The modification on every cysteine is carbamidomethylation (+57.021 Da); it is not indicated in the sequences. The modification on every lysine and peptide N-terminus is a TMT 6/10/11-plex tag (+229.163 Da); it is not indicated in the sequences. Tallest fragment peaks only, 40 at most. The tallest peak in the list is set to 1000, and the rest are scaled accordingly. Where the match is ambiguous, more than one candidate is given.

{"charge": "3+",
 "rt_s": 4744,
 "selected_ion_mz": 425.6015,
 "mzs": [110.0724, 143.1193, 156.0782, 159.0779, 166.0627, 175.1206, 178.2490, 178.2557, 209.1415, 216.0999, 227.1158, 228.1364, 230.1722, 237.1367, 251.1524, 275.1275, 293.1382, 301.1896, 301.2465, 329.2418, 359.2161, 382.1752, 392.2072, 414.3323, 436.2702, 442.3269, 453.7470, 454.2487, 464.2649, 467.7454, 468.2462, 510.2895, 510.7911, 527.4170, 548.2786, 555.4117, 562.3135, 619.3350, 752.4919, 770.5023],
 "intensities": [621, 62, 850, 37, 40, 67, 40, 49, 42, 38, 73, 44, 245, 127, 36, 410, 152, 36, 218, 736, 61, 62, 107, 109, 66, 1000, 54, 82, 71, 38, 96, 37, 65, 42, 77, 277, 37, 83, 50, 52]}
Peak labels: 156.0782: y(1) +H, 293.1382: y(2) +H, 392.2072: y(3) +V, 562.3135: y(5) +GI, 619.3350: y(6) +G, 329.2418: b(1) +V, 442.3269: b(2) +I, 555.4117: b(3) +L, 770.5023: b(6) +TGG, 275.1275: y(2)-H2O, 752.4919: b(6)-H2O, 301.2465: a(1), 414.3323: a(2), 527.4170: a(3), 159.0779: internal TG, 209.1415: internal VH-CO, 216.0999: internal TGG, 228.1364: internal GGI, 237.1367: internal VH, 110.0724: imm H, 230.1722: whole tag
Best hit: VILTGGIVHH (prob. 0.99)
Mods: only the fixed ones | Elemental formula: C56[13C]4H100N15[15N]O14 | Monoisotopic mass: 1273.7709 Da | Precursor mass error: +9.2 ppm | Share of listed intensity explained: 83% | Protein match: Uncharacterized protein (Dhaf_1524, B8FP51) | Location: 163-172 | Protein's organism: Desulfitobacterium hafniense | Neutral mass: 1273.783 Da | Cleavage: one end was not made by the enzyme

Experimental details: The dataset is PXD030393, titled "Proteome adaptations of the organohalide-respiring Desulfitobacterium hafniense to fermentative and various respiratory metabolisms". Source organism: Desulfitobacterium hafniense DCB-2. Conditions of this sample: strain: DCB-2; material: cells; extract: OFF-Gel peptide fraction; fraction: 10. The peptides result from digestion with trypsin. How were the spectra acquired? On Orbitrap Fusion Lumos, using HCD.